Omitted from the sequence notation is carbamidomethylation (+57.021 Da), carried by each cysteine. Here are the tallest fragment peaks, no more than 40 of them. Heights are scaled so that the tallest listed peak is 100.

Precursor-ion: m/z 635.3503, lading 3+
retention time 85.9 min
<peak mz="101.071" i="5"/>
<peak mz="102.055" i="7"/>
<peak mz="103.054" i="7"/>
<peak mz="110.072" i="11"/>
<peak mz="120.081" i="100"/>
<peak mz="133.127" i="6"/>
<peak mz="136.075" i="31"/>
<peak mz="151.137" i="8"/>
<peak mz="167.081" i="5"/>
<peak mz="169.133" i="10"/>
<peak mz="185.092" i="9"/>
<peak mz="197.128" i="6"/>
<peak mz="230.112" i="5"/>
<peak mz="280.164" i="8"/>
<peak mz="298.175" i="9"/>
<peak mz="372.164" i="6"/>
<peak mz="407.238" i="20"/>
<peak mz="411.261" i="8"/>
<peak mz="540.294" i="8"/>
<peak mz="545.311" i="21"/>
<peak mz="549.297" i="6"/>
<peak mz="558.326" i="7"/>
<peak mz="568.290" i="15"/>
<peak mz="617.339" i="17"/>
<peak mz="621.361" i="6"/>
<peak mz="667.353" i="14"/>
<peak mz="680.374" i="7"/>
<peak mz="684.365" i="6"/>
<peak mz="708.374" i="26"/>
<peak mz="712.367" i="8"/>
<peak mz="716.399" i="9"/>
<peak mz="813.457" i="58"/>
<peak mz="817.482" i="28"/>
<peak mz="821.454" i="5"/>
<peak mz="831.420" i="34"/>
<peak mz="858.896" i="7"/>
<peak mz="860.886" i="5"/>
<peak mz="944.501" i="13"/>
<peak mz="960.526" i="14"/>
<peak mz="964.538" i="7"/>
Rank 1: PSLLFGSEIFPVSFHVK (very high, 99%)
PTMs: none
Molecular formula: C93H138N20O23
Theoretical neutral mass: 1903.0244 Da
Error: +2.5 ppm
Cleavages seen: 9 of 16
Protein match: Protein PRR14L (PRR14L, Q5THK1)
Protein positions: 1708-1724
Protein's organism: Homo sapiens
Labelled peaks:
<peak mz="101.071" i="5"/> (none)
<peak mz="102.055" i="7"/> (imm. E)
<peak mz="103.054" i="7"/> (none)
<peak mz="110.072" i="11"/> (imm. H)
<peak mz="120.081" i="100"/> (imm. F)
<peak mz="133.127" i="6"/> (none)
<peak mz="136.075" i="31"/> (none)
<peak mz="151.137" i="8"/> (none)
<peak mz="167.081" i="5"/> (b2-H2O)
<peak mz="169.133" i="10"/> (internal PV-CO)
<peak mz="185.092" i="9"/> (b2)
<peak mz="197.128" i="6"/> (internal PV)
<peak mz="230.112" i="5"/> (none)
<peak mz="280.164" i="8"/> (b3-H2O)
<peak mz="298.175" i="9"/> (b3)
<peak mz="372.164" i="6"/> (internal SFH)
<peak mz="407.238" i="20"/> (y7++)
<peak mz="411.261" i="8"/> (b4)
<peak mz="540.294" i="8"/> (none)
<peak mz="545.311" i="21"/> (none)
<peak mz="549.297" i="6"/> (none)
<peak mz="558.326" i="7"/> (b5)
<peak mz="568.290" i="15"/> (none)
<peak mz="617.339" i="17"/> (y5)
<peak mz="621.361" i="6"/> (none)
<peak mz="667.353" i="14"/> (internal PVSFHV)
<peak mz="680.374" i="7"/> (none)
<peak mz="684.365" i="6"/> (b7-H2O)
<peak mz="708.374" i="26"/> (none)
<peak mz="712.367" i="8"/> (none)
<peak mz="716.399" i="9"/> (y6)
<peak mz="813.457" i="58"/> (y7)
<peak mz="817.482" i="28"/> (none)
<peak mz="821.454" i="5"/> (none)
<peak mz="831.420" i="34"/> (b8)
<peak mz="858.896" i="7"/> (none)
<peak mz="860.886" i="5"/> (none)
<peak mz="944.501" i="13"/> (b9)
<peak mz="960.526" i="14"/> (y8)
<peak mz="964.538" i="7"/> (none)

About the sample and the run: The sample was prepared from Homo sapiens. Experimental condition: extract: diGly (K-epsilon-GG) ubiquitin remnant enrichment; method: triplex SILAC (light/medium/heavy), basic reversed-phase fractionation, Q Exactive; silac mix: light lenalidomide 1 uM, medium lenalidomide 0.1 uM, heavy DMSO; fraction: 4. Fragmentation mode: HCD.